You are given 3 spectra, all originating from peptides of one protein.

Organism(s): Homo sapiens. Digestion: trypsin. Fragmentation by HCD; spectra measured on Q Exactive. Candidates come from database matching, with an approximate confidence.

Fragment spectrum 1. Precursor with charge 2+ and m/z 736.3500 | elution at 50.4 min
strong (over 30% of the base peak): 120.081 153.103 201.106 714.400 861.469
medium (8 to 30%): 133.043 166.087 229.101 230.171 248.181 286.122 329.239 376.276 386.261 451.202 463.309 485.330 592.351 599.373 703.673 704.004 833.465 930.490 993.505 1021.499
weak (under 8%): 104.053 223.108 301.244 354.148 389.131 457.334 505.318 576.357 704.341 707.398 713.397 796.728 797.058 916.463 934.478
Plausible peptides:
1. (tmt)-VGVNDFC(cam)PMGF	99%
Ion assignments: 104.053: M immonium, 120.081: F immonium, 133.043: C(cam) immonium, 166.087: y1, 201.106: internal-PM-CO, 223.108: y2, 229.101: internal-PM, 230.171: tag ion, 286.122: internal-PMG, 301.244: a1, 329.239: b1, 354.148: y3, 386.261: b2, 389.131: internal-C(cam)PM, 451.202: y4, 457.334: a3, 485.330: b3, 599.373: b4, 714.400: b5, 861.469: b6, 993.505: a7, 1021.499: b7

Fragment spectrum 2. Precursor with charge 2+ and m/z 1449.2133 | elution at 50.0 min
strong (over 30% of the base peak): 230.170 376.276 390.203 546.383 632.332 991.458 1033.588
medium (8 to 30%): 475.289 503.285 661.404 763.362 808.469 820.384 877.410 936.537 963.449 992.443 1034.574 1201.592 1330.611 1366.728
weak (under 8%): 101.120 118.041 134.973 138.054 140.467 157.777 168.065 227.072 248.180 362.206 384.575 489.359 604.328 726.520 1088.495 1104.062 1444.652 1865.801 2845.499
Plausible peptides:
1. (tmt)-C(cam)IEMGGNPLENSGFEPGAFDGLK(tmt)	99%
Ion assignments: 230.170: tag ion, 362.206: a1, 376.276: y1, 390.203: b1, 475.289: a2, 489.359: y2, 503.285: b2, 546.383: y3, 604.328: a3, 632.332: b3, 661.404: y4, 763.362: b4, 808.469: y5, 820.384: b5, 877.410: b6, 936.537: y7, 991.458: b7, 1033.588: y8, 1088.495: b8, 1201.592: b9, 1330.611: b10, 1366.728: y11, 1444.652: b11

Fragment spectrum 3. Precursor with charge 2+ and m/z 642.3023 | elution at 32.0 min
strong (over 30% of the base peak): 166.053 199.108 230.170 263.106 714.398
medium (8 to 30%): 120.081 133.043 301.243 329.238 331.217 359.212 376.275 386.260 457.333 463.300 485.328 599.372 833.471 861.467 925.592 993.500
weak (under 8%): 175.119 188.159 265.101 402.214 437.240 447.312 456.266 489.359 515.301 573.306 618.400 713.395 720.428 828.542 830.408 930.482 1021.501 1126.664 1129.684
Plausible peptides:
1. (tmt)-VGVNDFC(cam)PM(ox)	95%
2. (tmt)-VGVNDFC(cam)P(ox)M	5%
Same sequence; the site is what is uncertain.
Ion assignments (top candidate): 120.081: F immonium, 133.043: C(cam) immonium, 166.053: y1, 199.108: y2-CH4SO, 230.170: tag ion, 263.106: y2, 301.243: a1, 329.238: b1, 386.260: b2, 457.333: a3, 485.328: b3, 599.372: b4, 714.398: b5, 833.471: a6, 861.467: b6, 993.500: a7, 1021.501: b7

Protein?
Biglycan (BGN, P21810).

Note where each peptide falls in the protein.
CIEMGGNPLENSGFEPGAFDGLK (187-209), VGVNDFCPM (315-323), VGVNDFCPMGF (315-325).

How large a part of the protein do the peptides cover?
Out of 368 residues, 34; that is 9%.